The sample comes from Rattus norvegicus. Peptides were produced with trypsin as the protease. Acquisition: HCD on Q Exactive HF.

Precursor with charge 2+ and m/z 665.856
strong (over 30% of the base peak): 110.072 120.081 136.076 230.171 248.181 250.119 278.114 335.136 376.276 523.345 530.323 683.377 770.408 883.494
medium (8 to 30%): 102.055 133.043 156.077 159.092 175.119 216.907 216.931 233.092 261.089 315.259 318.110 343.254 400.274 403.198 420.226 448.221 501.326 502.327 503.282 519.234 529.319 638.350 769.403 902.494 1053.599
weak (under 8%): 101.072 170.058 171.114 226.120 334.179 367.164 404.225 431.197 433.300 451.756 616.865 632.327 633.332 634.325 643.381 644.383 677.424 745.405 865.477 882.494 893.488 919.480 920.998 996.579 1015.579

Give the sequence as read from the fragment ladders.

Taking the precursor at m/z 665.856 with its charge of 2+, we get a neutral mass of 1329.697 Da.

y series, read from the C-terminus, starting from water plus a proton (19.018):
y1 376.276: +357.258 = K(+229.16)
y2 523.345: +147.069 = F
y3 683.377: +160.032 = C(+57.02)
y4 770.408: +87.031 = S
y5 883.494: +113.086 = L/I
y6 996.579: +113.085 = L/I
y7 1053.599: +57.020 = G
Delta (MH+ - last y): 277.11 = perhaps N + Y (order unknown)

Take a proton (1.007) as the start and read the b series from the N-terminus:
b2 278.114: +277.107 = perhaps N + Y (order unknown)
b3 335.136: +57.022 = G
b4 448.221: +113.085 = L/I

What the steps support is [277.107]GLLSC(+57.02)FK(+229.16); they leave the rest open. I and L are not distinguished.

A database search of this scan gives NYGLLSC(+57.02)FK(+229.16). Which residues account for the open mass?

NY accounts for the 277.107 gap (calc. 277.106).
Peptide mass: 1329.695 Da (calculated).

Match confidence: 99%
Annotation:
376.276 y1 +K(+229.16)
523.345 y2 +F
683.377 y3 +C(+57.02)
770.408 y4 +S
883.494 y5 +L
996.579 y6 +L
1053.599 y7 +G
278.114 b2 +NY
335.136 b3 +G
448.221 b4 +L
865.477 y5-H2O
261.089 b2-NH3
318.110 b3-NH3
431.197 b4-NH3
250.119 a2
420.226 a4
171.114 int(GL)
334.179 int(YGL)
120.081 imm(F)
133.043 imm(C(cam))
136.076 imm(Y)
230.171 whole tag